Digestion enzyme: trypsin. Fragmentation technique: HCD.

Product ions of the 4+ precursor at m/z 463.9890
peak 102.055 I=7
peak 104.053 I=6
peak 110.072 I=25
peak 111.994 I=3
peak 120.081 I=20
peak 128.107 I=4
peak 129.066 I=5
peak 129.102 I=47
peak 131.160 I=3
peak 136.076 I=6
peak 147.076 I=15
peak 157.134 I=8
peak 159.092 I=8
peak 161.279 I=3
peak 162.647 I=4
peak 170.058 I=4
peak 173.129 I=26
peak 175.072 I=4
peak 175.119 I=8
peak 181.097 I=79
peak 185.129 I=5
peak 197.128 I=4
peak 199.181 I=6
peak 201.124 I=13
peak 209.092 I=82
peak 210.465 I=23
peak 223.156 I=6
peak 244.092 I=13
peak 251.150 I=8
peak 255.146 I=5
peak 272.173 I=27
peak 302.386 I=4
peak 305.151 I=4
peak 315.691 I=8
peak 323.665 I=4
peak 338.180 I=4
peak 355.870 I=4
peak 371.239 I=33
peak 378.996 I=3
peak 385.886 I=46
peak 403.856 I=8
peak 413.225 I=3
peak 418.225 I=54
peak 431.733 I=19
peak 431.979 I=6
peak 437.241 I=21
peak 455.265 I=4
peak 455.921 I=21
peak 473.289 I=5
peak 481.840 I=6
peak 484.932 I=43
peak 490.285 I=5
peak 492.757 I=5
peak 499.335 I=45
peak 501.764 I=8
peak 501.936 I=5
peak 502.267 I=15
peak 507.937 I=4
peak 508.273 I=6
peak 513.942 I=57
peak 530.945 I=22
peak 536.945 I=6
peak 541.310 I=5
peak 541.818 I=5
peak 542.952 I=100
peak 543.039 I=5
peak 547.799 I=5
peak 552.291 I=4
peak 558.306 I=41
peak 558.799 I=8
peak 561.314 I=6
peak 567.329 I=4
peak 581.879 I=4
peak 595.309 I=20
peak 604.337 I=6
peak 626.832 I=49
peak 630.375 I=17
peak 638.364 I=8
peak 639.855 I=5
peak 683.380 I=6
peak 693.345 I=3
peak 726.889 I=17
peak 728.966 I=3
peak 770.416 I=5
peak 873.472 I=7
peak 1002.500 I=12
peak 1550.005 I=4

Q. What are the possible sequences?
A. EPSSSLHLEGWMKVPR, 0.99

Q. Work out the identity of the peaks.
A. 175.12 [y1], 272.17 [y2], 371.24 [y3], 499.34 [y4], 630.38 [y5], 315.69 [y5^2], 873.47 [y7], 437.24 [y7^2], 501.76 [y8^2], 558.31 [y9^2], 626.83 [y10^2], 418.23 [y10^3], 683.38 [y11^2], 455.92 [y11^3], 726.89 [y12^2], 484.93 [y12^3], 770.42 [y13^2], 513.94 [y13^3], 542.95 [y14^3], 255.15 [y2-NH3], 492.76 [y8-H2O^2], 209.09 [b2-H2O], 102.06 [a1], 147.08 [SS-CO internal], 173.13 [SL-CO internal], 175.07 [SS internal], 197.13 [VP internal], 201.12 [SL internal], 223.16 [LH-CO internal], 251.15 [LH internal], 338.18 [SLH internal], 104.05 [imm. M], 110.07 [imm. H], 159.09 [imm. W]

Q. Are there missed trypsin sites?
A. Yes, 1; the enzyme did not cut after K13.